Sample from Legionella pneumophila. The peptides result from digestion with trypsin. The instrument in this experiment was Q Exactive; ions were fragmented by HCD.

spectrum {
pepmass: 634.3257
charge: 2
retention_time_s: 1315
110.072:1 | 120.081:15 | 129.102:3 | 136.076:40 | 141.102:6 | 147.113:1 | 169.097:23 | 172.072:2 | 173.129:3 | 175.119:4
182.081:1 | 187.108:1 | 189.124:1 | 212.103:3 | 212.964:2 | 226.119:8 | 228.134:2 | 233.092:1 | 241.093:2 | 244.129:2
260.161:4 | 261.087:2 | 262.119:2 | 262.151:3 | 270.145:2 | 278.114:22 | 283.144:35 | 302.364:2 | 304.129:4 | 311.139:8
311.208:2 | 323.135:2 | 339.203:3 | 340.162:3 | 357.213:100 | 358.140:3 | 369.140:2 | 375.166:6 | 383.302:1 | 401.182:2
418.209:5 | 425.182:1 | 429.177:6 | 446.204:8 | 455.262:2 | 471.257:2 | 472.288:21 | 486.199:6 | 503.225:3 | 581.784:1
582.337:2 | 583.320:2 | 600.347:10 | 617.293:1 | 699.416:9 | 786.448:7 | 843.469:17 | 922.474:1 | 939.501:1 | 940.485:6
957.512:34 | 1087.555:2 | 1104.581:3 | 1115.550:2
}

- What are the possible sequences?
  YFNGSVQPISR (high, 99%)

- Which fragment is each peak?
  120.081	immonium F
136.076	immonium Y
169.097	int. SV-H2O
172.072	int. NG
175.119	y1
187.108	int. SV
226.119	int. QP
228.134	int. VQ
244.129	int. GSV
262.119	int. FN
262.151	y2
283.144	a2
311.139	b2
339.203	int. QPI
425.182	b3
455.262	y4-NH3
472.288	y4
582.337	y5-H2O
583.320	y5-NH3
600.347	y5
699.416	y6
786.448	y7
843.469	y8
939.501	y9-H2O
940.485	y9-NH3
957.512	y9
1087.555	y10-NH3
1104.581	y10

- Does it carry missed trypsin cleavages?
  None were missed.

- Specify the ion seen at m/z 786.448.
  m/z 786.448 represents y7, namely the last 7 residues (SVQPISR), charge 1+.

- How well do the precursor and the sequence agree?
  Against the calculated m/z of 634.3251, the error is +0.9 ppm.